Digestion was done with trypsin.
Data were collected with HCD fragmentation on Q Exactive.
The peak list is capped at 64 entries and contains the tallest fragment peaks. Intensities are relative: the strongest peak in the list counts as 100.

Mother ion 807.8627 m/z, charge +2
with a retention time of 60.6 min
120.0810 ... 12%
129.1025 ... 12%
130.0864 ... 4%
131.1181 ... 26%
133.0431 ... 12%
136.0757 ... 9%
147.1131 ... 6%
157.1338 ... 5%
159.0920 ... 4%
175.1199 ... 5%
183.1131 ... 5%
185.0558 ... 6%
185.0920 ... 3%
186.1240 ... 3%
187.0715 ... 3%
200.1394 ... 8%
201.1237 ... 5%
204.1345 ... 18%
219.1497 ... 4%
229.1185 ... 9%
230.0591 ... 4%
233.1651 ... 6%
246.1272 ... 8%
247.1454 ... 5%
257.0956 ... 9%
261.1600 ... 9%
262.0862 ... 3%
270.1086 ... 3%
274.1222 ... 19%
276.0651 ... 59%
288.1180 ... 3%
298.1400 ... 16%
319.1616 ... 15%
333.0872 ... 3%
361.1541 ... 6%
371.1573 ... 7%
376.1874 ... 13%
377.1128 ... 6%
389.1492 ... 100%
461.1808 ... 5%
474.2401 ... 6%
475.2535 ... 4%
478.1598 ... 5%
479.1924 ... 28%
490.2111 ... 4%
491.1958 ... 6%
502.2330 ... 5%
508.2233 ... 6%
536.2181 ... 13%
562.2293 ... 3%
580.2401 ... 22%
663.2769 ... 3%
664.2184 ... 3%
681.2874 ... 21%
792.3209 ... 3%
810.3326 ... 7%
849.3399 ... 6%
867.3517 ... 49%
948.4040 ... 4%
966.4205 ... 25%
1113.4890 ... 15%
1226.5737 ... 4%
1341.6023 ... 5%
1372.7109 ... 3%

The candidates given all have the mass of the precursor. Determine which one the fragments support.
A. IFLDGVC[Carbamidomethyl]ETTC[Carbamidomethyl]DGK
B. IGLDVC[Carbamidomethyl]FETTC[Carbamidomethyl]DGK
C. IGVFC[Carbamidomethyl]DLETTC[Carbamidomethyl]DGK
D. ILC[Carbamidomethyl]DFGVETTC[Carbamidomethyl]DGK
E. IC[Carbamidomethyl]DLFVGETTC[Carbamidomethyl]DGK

It is E, IC[Carbamidomethyl]DLFVGETTC[Carbamidomethyl]DGK. Ion matches (b and y): 8 for A, 7 for B, 7 for C, 10 for D and 15 for E.

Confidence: near certain, 99%
Matched peaks:
147.1131	y1
204.1345	y2
319.1616	y3
479.1924	y4
580.2401	y5
681.2874	y6
810.3326	y7
867.3517	y8
966.4205	y9
1113.4890	y10
1226.5737	y11
1341.6023	y12
274.1222	b2
389.1492	b3
502.2330	b4
129.1025	y1-H2O
130.0864	y1-NH3
186.1240	y2-H2O
461.1808	y4-H2O
562.2293	y5-H2O
663.2769	y6-H2O
792.3209	y7-H2O
849.3399	y8-H2O
948.4040	y9-H2O
246.1272	a2
361.1541	a3
474.2401	a4
187.0715	internal GE
201.1237	internal DL-CO
219.1497	internal FV-CO
229.1185	internal DL
233.1651	internal LF-CO
247.1454	internal FV
261.1600	internal LF
262.0862	internal TC[Carbamidomethyl]
270.1086	internal GET-H2O
276.0651	internal C[Carbamidomethyl]D
288.1180	internal GET
333.0872	internal C[Carbamidomethyl]DG
376.1874	internal DLF
377.1128	internal TC[Carbamidomethyl]D
475.2535	internal DLFV
478.1598	internal TTC[Carbamidomethyl]D
536.2181	internal C[Carbamidomethyl]DLF
120.0810	imm(F)
133.0431	imm(C(cam))